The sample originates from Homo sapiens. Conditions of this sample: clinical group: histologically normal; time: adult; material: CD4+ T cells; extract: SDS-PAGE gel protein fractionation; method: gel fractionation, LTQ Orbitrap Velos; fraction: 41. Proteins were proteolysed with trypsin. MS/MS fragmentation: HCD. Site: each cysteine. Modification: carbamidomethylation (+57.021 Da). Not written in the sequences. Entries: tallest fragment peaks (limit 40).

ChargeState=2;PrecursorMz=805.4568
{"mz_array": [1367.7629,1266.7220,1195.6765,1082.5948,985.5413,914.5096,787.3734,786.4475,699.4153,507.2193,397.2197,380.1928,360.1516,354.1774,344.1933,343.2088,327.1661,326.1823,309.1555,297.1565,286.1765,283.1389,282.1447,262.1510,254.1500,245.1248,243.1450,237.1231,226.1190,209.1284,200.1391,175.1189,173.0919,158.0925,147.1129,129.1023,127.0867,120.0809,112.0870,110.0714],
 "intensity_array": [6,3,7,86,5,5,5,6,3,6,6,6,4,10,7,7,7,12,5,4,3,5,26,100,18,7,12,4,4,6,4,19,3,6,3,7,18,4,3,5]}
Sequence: [Carbamyl]-AKTALPAQSAATLPAR, 0.99
Mods: carbamylation on the N-terminus
Matched intensity: 47%
Cleavages seen: 10 of 15
Protein's organism: Homo sapiens
Neutral mass: 1608.899 Da
Order not fixed by the main ion series: A1-K2, A10-L13, P14-A15
Peak annotations: 175.1189: y1 | 343.2088: y3 | 699.4153: y7 | 786.4475: y8 | 914.5096: y9 | 985.5413: y10 | 1082.5948: y11 | 1195.6765: y12 | 1266.7220: y13 | 1367.7629: y14 | 243.1450: b2 | 344.1933: b3 | 158.0925: y1-NH3 | 226.1190: b2-NH3 | 326.1823: b3-H2O | 327.1661: b3-NH3 | 397.2197: b4-H2O | 173.0919: int(TA) | 286.1765: int(TAL) | 297.1565: int(PAQ) | 112.0870: imm R-NH3